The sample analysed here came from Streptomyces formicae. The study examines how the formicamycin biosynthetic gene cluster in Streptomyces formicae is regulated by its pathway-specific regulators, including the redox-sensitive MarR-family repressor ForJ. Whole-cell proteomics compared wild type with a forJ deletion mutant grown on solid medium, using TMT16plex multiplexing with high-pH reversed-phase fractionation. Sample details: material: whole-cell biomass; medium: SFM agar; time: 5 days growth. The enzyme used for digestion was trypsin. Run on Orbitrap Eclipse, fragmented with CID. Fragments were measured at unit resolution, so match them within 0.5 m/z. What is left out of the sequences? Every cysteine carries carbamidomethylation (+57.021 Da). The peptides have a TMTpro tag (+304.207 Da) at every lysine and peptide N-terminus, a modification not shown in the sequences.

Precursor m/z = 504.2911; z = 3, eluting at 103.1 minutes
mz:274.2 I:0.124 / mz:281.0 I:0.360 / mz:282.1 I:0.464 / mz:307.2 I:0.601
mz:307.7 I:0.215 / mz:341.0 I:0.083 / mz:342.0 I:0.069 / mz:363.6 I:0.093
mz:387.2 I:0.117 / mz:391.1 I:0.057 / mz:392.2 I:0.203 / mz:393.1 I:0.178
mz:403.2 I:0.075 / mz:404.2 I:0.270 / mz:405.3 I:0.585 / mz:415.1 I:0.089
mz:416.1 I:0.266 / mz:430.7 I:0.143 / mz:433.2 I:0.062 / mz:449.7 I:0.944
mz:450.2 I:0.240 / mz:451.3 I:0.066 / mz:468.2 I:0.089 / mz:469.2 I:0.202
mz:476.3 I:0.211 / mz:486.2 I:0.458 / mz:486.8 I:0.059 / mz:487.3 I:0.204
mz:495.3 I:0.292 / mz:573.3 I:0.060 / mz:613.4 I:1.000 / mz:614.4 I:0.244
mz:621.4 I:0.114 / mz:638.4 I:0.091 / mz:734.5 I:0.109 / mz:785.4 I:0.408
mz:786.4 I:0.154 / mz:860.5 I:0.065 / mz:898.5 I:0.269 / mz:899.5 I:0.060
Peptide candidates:
1. FGEFLPLLDR | probable
Calculated monoisotopic mass: 1509.8516 Da; Precursor mass error: -0.1 ppm; Explained intensity: 42%; Backbone bonds with an ion: 4 of 9; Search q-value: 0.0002; Neutral mass: 1509.851 Da; Residues whose order the peaks leave open: F1-E3, P6-L7, L8-R10
Interpreted peaks: 307.2 [y5^2] | 363.6 [y6^2] | 403.2 [y3] | 449.7 [b5^2] | 613.4 [y5] | 614.4 [y5 iso1] | 638.4 [b3] | 785.4 [b4] | 786.4 [b4 iso1] | 898.5 [b5] | 899.5 [b5 iso1]